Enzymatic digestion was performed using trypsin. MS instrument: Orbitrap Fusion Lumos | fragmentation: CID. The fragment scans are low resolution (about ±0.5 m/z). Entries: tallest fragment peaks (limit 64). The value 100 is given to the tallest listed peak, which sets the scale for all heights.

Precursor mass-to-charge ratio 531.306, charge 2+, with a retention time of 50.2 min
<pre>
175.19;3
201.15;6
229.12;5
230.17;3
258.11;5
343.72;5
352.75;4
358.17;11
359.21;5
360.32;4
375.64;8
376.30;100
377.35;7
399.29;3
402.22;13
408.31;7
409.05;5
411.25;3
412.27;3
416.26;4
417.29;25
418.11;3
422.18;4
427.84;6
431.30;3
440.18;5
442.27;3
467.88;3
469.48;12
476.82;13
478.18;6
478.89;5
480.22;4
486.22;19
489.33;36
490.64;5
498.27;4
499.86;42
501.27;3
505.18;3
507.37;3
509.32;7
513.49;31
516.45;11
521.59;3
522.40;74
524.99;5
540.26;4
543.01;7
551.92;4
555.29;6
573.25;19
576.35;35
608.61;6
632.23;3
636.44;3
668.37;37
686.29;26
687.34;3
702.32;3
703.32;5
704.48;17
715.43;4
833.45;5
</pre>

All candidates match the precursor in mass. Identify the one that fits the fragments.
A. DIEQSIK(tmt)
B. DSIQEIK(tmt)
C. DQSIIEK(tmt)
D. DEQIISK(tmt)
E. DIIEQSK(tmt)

A fits best.

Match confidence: 0.98
Peak assignments:
201.15 → a2+
229.12 → b2+
358.17 → b3+
376.30 → y1+
377.35 → y1+ isotope
417.29 → y5++
486.22 → b4+
489.33 → y2+
522.40 → p-H2O++
555.29 → b5-H2O+
573.25 → b5+
576.35 → y3+
668.37 → b6-H2O+
686.29 → b6+
704.48 → y4+
833.45 → y5+